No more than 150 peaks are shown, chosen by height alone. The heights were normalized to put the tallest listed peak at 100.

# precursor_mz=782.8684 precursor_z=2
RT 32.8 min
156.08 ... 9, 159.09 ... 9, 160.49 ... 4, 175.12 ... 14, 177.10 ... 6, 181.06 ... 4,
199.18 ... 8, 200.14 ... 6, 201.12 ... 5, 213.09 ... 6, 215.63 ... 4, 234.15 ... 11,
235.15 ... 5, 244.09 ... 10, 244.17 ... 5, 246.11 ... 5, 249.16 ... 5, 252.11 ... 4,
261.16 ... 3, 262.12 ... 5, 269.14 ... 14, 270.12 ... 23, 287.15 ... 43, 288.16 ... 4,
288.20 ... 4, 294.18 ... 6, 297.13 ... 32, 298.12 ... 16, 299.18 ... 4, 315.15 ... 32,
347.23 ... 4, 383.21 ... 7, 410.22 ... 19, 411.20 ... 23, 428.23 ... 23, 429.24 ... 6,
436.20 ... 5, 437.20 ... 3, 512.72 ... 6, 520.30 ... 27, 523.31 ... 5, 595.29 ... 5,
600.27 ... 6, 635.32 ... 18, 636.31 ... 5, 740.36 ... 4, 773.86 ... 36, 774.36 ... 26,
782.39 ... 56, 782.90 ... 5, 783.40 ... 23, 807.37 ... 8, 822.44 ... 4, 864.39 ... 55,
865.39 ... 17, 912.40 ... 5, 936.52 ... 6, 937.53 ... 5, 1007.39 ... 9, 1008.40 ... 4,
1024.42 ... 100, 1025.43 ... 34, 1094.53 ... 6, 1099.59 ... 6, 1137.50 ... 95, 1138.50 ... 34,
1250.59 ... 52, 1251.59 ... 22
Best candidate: QWIIC(cam)GGDDMTIR
Estimated confidence: confident, 99%
Formula: C66H105N19O21S2; Mass error: +3.1 ppm; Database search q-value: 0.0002; Residues whose order the peaks leave open: Q1-W2, G7-D8, M10-I12
Peak annotations: W immonium at 159.09 | y1 at 175.12 | a2 at 287.15 | a2 M+1 at 288.16 | b2-H2O at 297.13 | b2-NH3 at 298.12 | b2 at 315.15 | b3-H2O at 410.22 | b3-NH3 at 411.20 | b3 at 428.23 | y9^2 at 512.72 | y4 at 520.30 | y5 at 635.32 | b6-H2O at 740.36 | p-H2O^2 at 773.86 | p-H2O^2 M+1 at 774.36 | y7 at 807.37 | y8 at 864.39 | y8 M+1 at 865.39 | b8-H2O at 912.40 | y9-NH3 at 1007.39 | y9-NH3 M+1 at 1008.40 | y9 at 1024.42 | y9 M+1 at 1025.43 | y10 at 1137.50 | y10 M+1 at 1138.50 | y11 at 1250.59 | y11 M+1 at 1251.59

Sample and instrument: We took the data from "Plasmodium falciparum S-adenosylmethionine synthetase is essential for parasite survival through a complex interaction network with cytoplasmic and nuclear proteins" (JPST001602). The study characterises S-adenosylmethionine synthetase (PfSAMS) of Plasmodium falciparum with a conditional knockdown and proximity-dependent biotin identification (BioID). Parasite lines expressing PfSAMS fused to GFP-BirA were biotin-labelled, and biotinylated proteins from schizonts or gametocytes were enriched on streptavidin and compared with controls to define the PfSAMS interaction network. The proteins had been digested by trypsin. Fragmentation method: HCD.